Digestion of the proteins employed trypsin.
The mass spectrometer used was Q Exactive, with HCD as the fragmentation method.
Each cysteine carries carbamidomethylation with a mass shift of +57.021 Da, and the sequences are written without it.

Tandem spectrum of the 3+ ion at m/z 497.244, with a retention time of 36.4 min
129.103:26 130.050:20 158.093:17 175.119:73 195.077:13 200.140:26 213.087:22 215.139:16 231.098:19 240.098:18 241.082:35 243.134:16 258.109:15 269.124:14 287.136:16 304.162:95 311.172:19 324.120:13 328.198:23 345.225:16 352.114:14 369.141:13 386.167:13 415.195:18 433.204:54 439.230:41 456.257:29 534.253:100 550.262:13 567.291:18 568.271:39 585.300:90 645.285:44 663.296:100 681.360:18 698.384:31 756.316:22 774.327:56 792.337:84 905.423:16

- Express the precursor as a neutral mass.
  In daltons, 1488.710, from (m/z − 1.00728) × 3.

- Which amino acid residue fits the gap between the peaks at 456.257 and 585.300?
  The residue mass of glutamate (E) is 129.043, which matches the gap of 129.043.

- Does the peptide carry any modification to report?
  The answer is no.

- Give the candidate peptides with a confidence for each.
  KAQQELEETEER - firm

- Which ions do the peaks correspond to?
  y1-NH3: 158.09
y1: 175.12
b2: 200.14
internal-ET-H2O: 213.09
internal-EL-CO: 215.14
internal-ET: 231.10
internal-QE-H2O: 240.10
internal-EL: 243.13
internal-QE: 258.11
y2-NH3: 287.14
y2: 304.16
b3-NH3: 311.17
b3: 328.20
internal-QQE: 386.17
y3-H2O: 415.20
y3: 433.20
b4-NH3: 439.23
b4: 456.26
y4: 534.25
b5-H2O: 567.29
b5-NH3: 568.27
b5: 585.30
y5-H2O: 645.29
y5: 663.30
b6-NH3: 681.36
b6: 698.38
y6-H2O: 774.33
y6: 792.34
y7: 905.42

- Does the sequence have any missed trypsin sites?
  1, located after K1.